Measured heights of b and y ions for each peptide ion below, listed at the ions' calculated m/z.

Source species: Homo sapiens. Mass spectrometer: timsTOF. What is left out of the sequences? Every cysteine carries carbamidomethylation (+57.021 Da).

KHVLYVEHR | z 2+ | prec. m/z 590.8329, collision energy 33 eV
478.314: 88% = b4; 540.289: 100% = y4; 703.352: 61% = y5; 816.436: 67% = y6; 915.505: 96% = y7;
1052.564: 43% = y8

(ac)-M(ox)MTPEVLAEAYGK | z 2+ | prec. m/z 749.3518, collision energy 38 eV
367.198: 70% = y3; 438.235: 52% = y4; 567.277: 77% = y5; 638.314: 62% = y6; 751.398: 92% = y7;
850.467: 43% = y8; 931.426: 11% = b8; 979.509: 100% = y9; 1076.562: 43% = y10

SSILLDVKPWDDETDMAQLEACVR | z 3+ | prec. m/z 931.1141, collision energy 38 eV
288.155: 26% = b3; 401.239: 27% = b4; 434.218: 22% = y3; 438.224: 13% = y7²⁺; 473.742: 15% = y8²⁺;
505.255: 40% = y4; 514.324: 20% = b5; 629.350: 8% = b6; 634.298: 62% = y5; 647.300: 38% = y11²⁺;
711.821: 7% = y12²⁺; 728.419: 28% = b7; 747.382: 24% = y6; 749.875: 26% = b13²⁺; 800.399: 32% = b14²⁺;
856.514: 18% = b8; 857.912: 100% = b15²⁺; 875.440: 17% = y7; 923.432: 17% = b16²⁺; 946.477: 42% = y8;
958.951: 26% = b17²⁺; 968.414: 16% = y16²⁺; 1022.980: 7% = b18²⁺; 1032.462: 12% = y17²⁺; 1077.518: 17% = y9;
1079.522: 6% = b19²⁺; 1081.996: 21% = y18²⁺; 1139.509: 25% = y19²⁺; 1139.646: 10% = b10; 1144.044: 26% = b20²⁺;
1192.545: 6% = y10; 1196.051: 23% = y20²⁺; 1252.593: 16% = y21²⁺; 1254.673: 15% = b11; 1259.577: 12% = b22²⁺

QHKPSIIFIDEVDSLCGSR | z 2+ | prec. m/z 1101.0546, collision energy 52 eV
394.220: 43% = b3; 691.389: 28% = b6; 794.346: 49% = y7; 951.541: 100% = b8; 1022.457: 16% = y9;
1250.568: 47% = y11

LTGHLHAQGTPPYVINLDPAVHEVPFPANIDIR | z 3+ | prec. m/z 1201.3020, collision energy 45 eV
288.203: 90% = y2; 522.303: 86% = b5; 798.447: 79% = y7; 837.952: 100% = y15²⁺; 1141.636: 28% = y10;
1210.633: 39% = b12; 1372.724: 81% = y25²⁺